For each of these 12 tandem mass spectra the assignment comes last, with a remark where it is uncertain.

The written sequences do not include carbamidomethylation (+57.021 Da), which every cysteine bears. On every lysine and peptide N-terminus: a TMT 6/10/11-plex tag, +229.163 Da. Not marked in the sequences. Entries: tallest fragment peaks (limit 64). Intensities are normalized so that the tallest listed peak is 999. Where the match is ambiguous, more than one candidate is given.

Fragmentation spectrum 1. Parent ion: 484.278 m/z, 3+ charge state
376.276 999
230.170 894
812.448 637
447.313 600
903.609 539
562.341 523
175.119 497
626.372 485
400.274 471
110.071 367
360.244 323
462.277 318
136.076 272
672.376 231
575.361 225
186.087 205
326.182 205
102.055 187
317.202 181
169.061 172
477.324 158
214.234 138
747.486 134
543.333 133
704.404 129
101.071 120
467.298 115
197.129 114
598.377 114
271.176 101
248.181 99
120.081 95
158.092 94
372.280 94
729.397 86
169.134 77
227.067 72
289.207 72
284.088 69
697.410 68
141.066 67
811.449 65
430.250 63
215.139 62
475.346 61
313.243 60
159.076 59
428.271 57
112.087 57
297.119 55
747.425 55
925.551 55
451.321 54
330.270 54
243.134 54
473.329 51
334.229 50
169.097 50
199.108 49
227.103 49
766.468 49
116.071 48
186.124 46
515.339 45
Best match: no peptide assigned

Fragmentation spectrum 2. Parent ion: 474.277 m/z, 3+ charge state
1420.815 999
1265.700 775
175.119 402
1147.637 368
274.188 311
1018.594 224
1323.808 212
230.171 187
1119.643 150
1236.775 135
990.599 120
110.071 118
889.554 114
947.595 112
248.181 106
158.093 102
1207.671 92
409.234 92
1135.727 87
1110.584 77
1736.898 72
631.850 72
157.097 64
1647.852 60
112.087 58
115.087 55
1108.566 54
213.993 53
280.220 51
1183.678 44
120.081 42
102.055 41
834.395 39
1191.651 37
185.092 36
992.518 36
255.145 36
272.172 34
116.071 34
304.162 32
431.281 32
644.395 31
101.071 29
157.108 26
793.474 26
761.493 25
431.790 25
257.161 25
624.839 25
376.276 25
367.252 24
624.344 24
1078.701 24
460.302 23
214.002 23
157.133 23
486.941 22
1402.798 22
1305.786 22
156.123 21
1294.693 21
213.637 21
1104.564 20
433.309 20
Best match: none found

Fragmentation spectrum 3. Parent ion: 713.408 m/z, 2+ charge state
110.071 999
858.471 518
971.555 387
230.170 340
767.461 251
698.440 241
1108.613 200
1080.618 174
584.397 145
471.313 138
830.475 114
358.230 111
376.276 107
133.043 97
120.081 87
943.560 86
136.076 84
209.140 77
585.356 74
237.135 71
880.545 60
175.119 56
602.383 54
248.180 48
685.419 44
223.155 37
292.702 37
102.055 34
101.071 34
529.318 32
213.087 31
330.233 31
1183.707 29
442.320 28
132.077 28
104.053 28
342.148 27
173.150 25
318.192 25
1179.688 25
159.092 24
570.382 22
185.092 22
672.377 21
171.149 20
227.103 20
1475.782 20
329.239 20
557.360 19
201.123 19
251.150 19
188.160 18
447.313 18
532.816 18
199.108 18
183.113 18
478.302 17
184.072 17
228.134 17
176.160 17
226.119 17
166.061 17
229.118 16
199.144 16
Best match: unassigned

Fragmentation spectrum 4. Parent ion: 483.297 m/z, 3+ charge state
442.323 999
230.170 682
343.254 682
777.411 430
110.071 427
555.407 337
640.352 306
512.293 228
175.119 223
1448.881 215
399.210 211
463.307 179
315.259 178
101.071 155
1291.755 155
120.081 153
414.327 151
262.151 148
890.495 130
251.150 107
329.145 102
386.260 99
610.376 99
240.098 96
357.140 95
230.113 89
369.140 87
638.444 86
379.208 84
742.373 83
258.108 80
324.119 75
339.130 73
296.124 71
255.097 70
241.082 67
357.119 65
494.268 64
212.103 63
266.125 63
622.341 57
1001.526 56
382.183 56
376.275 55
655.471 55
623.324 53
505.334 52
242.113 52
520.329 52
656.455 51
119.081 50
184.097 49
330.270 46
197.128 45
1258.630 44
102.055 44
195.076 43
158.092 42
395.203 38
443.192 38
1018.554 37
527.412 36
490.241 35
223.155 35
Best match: no peptide assigned

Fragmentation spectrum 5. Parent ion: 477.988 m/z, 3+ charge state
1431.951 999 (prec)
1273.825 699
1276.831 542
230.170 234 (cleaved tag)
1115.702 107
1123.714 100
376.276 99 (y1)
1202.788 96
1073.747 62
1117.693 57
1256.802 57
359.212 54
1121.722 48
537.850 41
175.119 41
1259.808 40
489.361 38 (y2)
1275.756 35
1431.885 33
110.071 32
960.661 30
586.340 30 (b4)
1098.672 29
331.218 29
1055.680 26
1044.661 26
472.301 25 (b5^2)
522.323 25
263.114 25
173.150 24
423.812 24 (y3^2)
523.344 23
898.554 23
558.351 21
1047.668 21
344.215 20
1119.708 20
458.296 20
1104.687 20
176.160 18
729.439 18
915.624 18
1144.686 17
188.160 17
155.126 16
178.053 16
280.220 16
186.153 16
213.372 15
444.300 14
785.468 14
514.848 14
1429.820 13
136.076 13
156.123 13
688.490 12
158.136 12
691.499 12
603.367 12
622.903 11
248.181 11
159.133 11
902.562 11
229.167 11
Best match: LGDAKLK, 35%

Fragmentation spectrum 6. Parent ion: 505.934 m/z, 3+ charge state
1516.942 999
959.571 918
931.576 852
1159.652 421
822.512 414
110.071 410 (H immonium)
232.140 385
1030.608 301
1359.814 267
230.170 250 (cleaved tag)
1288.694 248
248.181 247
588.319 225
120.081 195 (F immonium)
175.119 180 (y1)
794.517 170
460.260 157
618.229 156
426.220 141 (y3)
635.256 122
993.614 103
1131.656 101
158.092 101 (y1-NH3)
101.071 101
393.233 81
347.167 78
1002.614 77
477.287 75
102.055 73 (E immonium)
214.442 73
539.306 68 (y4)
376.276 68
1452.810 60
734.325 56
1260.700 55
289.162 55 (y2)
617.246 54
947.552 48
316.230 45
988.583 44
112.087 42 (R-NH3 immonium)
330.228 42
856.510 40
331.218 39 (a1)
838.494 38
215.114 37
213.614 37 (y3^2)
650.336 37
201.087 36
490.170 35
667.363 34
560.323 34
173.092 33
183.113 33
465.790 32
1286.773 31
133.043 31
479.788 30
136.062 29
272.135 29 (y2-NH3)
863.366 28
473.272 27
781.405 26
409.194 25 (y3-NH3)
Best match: EAFREDLHNR, 65%

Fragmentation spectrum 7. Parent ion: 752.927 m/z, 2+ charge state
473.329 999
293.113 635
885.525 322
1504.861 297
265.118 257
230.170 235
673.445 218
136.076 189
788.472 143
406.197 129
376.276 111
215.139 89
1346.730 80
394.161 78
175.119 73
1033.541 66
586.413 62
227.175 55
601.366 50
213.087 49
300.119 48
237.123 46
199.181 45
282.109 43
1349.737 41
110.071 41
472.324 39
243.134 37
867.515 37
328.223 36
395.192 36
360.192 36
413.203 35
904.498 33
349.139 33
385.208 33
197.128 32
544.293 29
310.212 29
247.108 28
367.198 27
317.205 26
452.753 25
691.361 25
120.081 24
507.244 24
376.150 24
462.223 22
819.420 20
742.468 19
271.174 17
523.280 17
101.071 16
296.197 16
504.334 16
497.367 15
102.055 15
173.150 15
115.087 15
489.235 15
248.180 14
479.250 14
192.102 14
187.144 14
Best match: unassigned

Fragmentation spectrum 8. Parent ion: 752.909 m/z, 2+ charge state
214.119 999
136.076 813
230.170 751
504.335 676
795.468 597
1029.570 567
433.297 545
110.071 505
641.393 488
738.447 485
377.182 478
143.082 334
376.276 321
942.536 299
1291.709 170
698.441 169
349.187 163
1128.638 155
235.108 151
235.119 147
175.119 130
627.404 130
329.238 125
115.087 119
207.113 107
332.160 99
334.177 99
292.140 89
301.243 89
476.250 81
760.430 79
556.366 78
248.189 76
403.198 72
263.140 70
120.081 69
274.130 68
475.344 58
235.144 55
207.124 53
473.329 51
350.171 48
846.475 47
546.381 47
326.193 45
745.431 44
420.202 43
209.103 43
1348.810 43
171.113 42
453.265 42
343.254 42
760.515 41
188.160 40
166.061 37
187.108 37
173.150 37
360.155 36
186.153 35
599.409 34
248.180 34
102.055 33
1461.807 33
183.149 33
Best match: no peptide assigned

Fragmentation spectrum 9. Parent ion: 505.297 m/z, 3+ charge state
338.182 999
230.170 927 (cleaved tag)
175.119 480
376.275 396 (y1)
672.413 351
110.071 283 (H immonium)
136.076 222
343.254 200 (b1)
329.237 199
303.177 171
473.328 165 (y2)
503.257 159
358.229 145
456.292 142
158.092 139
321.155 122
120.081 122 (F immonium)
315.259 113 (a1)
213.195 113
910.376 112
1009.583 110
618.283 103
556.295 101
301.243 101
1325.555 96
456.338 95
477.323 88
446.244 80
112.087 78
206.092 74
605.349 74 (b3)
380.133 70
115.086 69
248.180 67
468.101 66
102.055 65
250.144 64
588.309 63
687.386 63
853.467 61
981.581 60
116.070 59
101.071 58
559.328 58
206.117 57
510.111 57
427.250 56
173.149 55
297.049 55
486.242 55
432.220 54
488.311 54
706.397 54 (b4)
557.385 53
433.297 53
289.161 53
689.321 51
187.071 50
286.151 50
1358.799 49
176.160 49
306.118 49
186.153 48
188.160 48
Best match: LFDTPHTPK, 70%

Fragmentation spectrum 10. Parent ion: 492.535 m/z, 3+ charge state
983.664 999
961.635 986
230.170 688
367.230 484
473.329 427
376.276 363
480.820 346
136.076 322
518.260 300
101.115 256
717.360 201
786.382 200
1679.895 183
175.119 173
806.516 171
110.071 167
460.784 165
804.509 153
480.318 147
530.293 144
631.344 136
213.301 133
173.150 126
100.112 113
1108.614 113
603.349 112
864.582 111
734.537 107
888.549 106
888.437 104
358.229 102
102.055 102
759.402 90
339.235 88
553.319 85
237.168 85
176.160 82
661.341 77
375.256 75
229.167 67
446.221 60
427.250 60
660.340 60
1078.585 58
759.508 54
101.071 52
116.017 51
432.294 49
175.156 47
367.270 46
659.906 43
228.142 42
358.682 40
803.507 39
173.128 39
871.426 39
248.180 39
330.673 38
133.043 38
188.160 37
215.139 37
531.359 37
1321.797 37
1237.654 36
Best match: unidentified

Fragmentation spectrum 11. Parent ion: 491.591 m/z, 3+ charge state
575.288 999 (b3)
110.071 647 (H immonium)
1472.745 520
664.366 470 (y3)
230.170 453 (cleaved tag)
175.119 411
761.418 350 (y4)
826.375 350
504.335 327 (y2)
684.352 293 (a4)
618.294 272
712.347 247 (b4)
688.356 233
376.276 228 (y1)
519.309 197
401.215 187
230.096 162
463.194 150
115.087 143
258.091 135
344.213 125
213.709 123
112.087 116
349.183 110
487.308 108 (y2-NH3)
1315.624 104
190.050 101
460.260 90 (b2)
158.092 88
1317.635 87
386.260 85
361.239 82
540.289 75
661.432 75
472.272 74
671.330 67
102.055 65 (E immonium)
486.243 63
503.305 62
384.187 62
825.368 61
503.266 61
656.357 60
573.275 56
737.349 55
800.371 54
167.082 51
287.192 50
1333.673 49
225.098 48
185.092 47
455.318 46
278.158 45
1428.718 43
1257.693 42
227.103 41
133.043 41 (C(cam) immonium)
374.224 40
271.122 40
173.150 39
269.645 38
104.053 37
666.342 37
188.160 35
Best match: TEDHPCQK, 90%
PTMs: only the fixed ones | Theoretical neutral mass: 1471.7495 Da | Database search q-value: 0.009 | Species: Homo sapiens

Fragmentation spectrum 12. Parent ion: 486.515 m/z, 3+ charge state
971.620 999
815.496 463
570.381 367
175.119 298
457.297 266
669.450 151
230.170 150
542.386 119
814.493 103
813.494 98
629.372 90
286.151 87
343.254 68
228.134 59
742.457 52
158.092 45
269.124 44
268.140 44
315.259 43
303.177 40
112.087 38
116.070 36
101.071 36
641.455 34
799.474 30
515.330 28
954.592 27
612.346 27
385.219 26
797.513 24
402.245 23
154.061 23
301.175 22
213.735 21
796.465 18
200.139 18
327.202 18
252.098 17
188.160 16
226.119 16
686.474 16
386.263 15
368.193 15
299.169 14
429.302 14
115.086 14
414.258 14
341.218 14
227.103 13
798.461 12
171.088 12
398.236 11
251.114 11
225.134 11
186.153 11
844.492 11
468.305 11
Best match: unknown

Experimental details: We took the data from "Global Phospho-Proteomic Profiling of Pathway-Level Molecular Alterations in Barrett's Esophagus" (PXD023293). Derived from Homo sapiens. Cleavage enzyme: trypsin. For these measurements the instrument was Q Exactive HF-X. These are deconvoluted peaks, so an ion of higher charge, the precursor included, can appear at its 1+ m/z.